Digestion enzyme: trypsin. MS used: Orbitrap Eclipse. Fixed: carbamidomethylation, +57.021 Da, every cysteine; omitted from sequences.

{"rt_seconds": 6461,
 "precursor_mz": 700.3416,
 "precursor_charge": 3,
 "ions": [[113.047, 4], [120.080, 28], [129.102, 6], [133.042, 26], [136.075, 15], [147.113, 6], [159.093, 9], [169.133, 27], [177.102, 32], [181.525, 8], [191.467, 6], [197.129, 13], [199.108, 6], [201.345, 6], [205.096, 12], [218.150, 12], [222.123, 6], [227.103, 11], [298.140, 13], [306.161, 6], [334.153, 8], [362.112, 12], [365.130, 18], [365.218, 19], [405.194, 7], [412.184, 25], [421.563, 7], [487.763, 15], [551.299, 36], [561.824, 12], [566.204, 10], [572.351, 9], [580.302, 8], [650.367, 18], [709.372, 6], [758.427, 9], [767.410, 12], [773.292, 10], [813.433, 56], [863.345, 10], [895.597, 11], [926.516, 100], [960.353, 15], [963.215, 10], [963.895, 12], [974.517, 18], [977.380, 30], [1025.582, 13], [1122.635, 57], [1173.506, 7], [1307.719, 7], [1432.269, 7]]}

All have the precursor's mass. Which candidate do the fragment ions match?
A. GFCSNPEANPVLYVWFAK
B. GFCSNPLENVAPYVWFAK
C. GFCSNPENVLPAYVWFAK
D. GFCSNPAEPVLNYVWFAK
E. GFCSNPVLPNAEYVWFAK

A fits best.

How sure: secure
Assignments: 120.08 is imm F; 129.10 is y1-H2O; 133.04 is imm C(cam); 136.08 is imm Y; 147.11 is y1; 159.09 is imm W; 169.13 is int PV-CO; 177.10 is a2; 197.13 is int PV; 199.11 is int PE-CO; 205.10 is b2; 218.15 is y2; 227.10 is int PE; 298.14 is int PEA; 362.11 is int CSN; 365.13 is b3; 365.22 is y3; 405.19 is int WFA; 412.18 is int NPEA; 551.30 is y4; 561.82 is y9²⁺; 566.20 is b5; 650.37 is y5; 758.43 is int PVLYVW; 767.41 is y13²⁺; 813.43 is y6; 863.35 is b8; 926.52 is y7; 960.35 is b9-NH3; 977.38 is b9; 1025.58 is y8; 1122.64 is y9; 1173.51 is b11; 1307.72 is y11